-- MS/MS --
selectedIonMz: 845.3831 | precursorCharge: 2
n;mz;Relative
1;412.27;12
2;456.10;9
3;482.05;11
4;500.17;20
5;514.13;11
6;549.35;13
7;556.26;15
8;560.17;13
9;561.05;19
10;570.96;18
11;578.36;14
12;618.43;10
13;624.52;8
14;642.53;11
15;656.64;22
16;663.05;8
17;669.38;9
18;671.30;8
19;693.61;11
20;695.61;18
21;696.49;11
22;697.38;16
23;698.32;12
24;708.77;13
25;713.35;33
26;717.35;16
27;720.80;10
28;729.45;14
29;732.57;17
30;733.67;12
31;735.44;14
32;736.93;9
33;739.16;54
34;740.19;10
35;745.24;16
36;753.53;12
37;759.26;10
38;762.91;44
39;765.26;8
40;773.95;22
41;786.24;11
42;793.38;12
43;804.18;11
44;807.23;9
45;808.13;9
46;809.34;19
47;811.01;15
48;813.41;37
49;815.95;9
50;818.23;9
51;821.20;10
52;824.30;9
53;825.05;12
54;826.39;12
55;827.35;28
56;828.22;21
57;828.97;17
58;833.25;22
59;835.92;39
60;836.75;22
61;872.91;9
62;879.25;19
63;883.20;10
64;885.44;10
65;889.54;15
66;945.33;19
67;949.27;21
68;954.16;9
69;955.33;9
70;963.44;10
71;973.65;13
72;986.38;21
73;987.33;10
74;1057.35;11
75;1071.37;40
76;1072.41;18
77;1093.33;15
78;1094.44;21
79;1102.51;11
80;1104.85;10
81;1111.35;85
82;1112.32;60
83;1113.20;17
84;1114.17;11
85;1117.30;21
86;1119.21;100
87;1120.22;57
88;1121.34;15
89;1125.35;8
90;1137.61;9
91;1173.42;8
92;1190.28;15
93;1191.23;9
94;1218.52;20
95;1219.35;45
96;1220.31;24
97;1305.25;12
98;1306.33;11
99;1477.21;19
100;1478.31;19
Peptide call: IVGDDAPGETWHM[Oxidation]VF
Posterior probability: 99%
PTMs: oxidation on M13
Formula: C76H108N18O24S
Calculated monoisotopic mass: 1688.7505 Da
Neutral mass: 1688.752 Da
Specificity: one end was not made by the enzyme
Order not fixed by the main ion series: I1-V2, G3-D4, P7-M13
Ion assignments:
482.05	b5-H2O
500.17	b5
570.96	b6
713.35	b13++
739.16	y13++
762.91	b14++
818.23	y6-H2O
1119.21	y9
1120.22	y9 isotope
1190.28	y10
1191.23	y10 isotope
1305.25	y11
1306.33	y11 isotope

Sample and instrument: The sample material stems from Ceratopteris richardii. Sample conditions: run type: fraction series; material: frond extract; extract: native extract, size exclusion chromatography. Digestion was done with trypsin. MS used: Orbitrap Fusion. Fragment tolerance: 0.5 m/z.